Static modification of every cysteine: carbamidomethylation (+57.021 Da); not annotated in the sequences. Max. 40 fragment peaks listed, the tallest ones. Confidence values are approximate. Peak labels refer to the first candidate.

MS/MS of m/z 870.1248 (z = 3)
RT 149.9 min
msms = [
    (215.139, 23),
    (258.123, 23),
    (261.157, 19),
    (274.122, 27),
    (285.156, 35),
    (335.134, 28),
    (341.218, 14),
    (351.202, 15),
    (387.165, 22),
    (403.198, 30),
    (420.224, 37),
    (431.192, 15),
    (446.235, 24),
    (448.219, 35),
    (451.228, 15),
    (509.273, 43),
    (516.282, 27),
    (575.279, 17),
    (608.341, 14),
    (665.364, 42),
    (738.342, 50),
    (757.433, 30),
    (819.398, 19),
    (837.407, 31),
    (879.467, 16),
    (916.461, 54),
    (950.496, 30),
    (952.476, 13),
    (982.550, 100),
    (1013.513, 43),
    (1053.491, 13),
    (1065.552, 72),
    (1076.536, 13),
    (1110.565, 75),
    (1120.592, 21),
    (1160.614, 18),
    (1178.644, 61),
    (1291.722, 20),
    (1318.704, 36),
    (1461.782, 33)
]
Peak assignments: 261.157 is y2+ | 446.235 is y4+ | 575.279 is y5+ | 738.342 is y6+ | 837.407 is y7+ | 950.496 is y8+ | 1120.592 is y10+ | 1318.704 is y12+ | 819.398 is b7+ | 1076.536 is b10+ | 1110.565 is b21++
Peptide call: GKDNQLYSLGLTPTGILVYEGQNK (confidence 90%)
Molecular formula: C116H186N30O38; Error: -0.7 ppm; Explained intensity: 27%; Source protein: Putative 4.1 G protein (A0A3Q0KDW0); Protein's organism: Schistosoma mansoni; Precursor neutral mass: 2607.353 Da
Likely co-fragmented peptide: IGNYIIGETLGVGTFGK/2 at m/z 869.97, with 285.156 is b3+ | 351.202 is y3+ | 448.219 is b4+ | 509.273 is y5+ | 608.341 is y6+ | 665.364 is y7+ | 1065.552 is y11+ | 1178.644 is y12+ | 1291.722 is y13+

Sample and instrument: The sample was prepared from Schistosoma mansoni. Experimental condition: material: male head; time: adult, 45 days after mouse infection; sex: male. The digestion used trypsin.